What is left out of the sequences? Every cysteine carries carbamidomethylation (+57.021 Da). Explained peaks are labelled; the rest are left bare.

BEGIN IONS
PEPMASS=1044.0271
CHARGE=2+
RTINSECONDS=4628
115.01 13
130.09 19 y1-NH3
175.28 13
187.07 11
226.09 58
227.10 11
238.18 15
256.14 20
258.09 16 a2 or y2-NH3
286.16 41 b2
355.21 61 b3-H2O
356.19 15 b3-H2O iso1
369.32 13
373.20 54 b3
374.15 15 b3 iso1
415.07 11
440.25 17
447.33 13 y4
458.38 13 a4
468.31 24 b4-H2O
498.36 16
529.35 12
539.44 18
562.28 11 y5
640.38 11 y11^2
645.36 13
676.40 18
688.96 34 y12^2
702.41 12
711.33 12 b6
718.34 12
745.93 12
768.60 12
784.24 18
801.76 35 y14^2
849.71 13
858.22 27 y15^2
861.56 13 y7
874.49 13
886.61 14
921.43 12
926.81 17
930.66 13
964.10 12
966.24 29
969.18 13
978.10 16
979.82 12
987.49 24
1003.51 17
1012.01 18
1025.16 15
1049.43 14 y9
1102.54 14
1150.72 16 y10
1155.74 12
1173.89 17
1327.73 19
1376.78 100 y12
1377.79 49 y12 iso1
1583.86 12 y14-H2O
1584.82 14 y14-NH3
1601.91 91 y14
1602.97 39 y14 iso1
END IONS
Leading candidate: VWSLPQPETSTWLN[Deamidated]GDKK, confident
Chemical formula: C95H143N23O30 | Calculated monoisotopic mass: 2086.0371 Da | Matched intensity: 55% | Bonds covered: 10 of 17 | Taxon: Toxoplasma gondii | Observed mass: 2086.040 Da

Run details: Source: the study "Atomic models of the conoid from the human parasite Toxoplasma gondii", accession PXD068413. Sample species: Toxoplasma gondii. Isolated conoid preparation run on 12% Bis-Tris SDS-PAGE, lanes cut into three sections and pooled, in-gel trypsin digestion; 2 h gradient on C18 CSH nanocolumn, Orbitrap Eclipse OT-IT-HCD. Protein digestion was performed with trypsin. Spectra were acquired on Orbitrap Eclipse. MS2 resolution: low (0.5 m/z tolerance).